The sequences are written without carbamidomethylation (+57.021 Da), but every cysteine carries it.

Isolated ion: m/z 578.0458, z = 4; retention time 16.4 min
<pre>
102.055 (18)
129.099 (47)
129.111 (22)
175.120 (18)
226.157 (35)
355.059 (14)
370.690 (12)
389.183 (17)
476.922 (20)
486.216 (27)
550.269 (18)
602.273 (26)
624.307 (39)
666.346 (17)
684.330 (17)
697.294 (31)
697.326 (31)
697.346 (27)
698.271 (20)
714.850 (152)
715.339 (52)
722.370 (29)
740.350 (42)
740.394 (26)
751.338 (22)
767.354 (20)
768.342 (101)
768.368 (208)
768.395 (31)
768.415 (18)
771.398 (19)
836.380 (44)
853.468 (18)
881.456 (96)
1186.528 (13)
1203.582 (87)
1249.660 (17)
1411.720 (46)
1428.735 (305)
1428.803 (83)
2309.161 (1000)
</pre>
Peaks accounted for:
y1 175.120
y5 624.307
y7 836.380
y10 1203.582
y11(2+) 666.346
y12 1428.735
y12(3+) 476.922
y13(2+) 771.398
b6 697.326
b7 768.368
b8 881.456
y12-NH3 1411.720
b7-NH3 751.338
precursor 2309.161
E immonium 102.055
Leading candidate: AREEPNALPKPNRPDSSFQR, highly likely, 90%
Mods: none | Calculated mass: 2308.1672 Da | Measured neutral mass: 2308.154 Da

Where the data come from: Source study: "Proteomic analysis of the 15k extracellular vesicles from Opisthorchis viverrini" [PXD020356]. Organism(s): Opisthorchis viverrini. The sample: material: extracellular vesicles pelleting at 15,000 g (microvesicles); extract: EV cargo (luminal) proteins. Enzyme: trypsin. Recorded on TripleTOF 6600.